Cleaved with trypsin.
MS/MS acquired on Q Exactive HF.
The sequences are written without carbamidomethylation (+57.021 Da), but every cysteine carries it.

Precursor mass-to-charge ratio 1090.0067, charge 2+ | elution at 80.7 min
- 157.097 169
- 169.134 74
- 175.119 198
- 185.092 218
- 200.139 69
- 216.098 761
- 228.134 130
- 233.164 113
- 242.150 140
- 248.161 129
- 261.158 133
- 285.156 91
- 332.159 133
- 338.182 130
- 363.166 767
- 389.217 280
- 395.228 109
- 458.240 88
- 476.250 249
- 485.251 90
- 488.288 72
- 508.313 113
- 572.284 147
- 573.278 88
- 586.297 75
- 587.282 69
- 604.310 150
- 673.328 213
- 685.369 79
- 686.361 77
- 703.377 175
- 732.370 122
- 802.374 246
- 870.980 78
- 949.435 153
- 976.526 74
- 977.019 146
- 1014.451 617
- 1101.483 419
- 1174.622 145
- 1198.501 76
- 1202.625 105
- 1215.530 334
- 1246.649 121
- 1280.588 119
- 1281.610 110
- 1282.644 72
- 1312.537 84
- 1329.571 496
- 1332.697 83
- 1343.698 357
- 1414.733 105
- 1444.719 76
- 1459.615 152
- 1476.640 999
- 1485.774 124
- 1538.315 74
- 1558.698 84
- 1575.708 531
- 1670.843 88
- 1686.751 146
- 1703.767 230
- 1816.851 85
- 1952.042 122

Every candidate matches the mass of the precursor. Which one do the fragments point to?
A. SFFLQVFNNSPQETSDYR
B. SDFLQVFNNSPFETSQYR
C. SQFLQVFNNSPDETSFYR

Candidate C. The matched b and y ions number 3 for A, 2 for B and 19 for C.

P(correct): 0.99
Ion assignments: 1476.64 [y12], 363.17 [b3], 216.10 [b2], 1014.45 [y8], 1575.71 [y13], 1329.57 [y11], 1101.48 [y9], 1215.53 [y10], 389.22 [internal QFL], 476.25 [b4], 802.37 [y6], 1703.77 [y14], 185.09 [internal SP], 673.33 [y5], 175.12 [y1], 703.38 [b6], 157.10 [internal SP-CO], 1459.62 [y12-NH3], 604.31 [b5], 572.28 [y4], 1686.75 [y14-NH3], 242.15 [internal LQ], 261.16 [internal FL], 228.13 [internal QV], 338.18 [y2], 233.16 [internal FL-CO], 485.25 [y3], 458.24 [b4-H2O], 1816.85 [y15], 1312.54 [y11-NH3], 685.37 [b6-H2O], 1198.50 [y10-NH3], 586.30 [b5-H2O], 488.29 [internal FLQV], 200.14 [internal QV-CO], 587.28 [b5-NH3]